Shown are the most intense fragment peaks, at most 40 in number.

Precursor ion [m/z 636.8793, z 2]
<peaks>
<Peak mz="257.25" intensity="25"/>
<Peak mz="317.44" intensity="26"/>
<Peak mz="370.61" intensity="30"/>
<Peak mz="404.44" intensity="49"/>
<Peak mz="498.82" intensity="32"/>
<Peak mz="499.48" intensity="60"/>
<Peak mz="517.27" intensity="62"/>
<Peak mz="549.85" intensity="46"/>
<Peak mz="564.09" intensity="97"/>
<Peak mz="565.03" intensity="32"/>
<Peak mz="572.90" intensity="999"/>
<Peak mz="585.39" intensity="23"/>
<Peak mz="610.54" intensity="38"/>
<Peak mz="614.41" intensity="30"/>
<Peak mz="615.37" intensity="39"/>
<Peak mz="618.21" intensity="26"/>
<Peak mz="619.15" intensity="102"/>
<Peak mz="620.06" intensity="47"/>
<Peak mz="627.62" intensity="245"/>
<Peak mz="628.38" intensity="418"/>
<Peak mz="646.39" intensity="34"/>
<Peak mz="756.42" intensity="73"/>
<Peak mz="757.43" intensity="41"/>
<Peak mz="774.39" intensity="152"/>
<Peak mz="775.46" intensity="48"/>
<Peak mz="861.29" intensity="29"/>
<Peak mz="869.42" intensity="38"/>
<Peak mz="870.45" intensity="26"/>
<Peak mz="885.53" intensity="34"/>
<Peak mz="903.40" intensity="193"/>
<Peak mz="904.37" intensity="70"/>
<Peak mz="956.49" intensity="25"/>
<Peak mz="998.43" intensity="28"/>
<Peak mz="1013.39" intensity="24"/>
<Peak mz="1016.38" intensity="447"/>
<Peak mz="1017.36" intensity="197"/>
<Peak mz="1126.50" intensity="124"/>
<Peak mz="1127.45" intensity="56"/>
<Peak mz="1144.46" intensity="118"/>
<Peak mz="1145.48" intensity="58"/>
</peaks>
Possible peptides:
* KKLEQELSGLK (99%)
Formula: C56H101N15O18; Precursor error: -0.7 ppm; Backbone bonds with an ion: 10 of 10; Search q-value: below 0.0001; Source protein: Myosin heavy chain, muscle (BEMITA_LOCUS1370, A0A9P0A0Z4); Location: 943-953; Protein's organism: Bemisia tabaci
Labelled peaks: 257.25 -> b2, 517.27 -> y5, 564.09 -> b10(2+) or y10-18(2+), 572.90 -> y10(2+), 646.39 -> y6, 774.39 -> y7, 775.46 -> y7 iso1, 869.42 -> b7, 870.45 -> b7 iso1, 885.53 -> y8-18, 903.40 -> y8, 904.37 -> y8 iso1, 956.49 -> b8, 998.43 -> y9-18, 1013.39 -> b9, 1016.38 -> y9, 1017.36 -> y9 iso1, 1126.50 -> b10, 1127.45 -> b10 iso1, 1144.46 -> y10, 1145.48 -> y10 iso1

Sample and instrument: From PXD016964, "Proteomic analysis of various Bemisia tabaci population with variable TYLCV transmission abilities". The sample is from Bemisia tabaci. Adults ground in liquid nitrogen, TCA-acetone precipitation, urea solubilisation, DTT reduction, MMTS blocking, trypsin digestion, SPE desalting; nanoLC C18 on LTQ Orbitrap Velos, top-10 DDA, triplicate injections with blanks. Experimental condition: material: whole adult insects; medium: cotton seedlings. Peptides were generated by digestion with trypsin. These spectra were measured on LTQ Orbitrap Velos. Fragment m/z values are accurate only to about 0.5.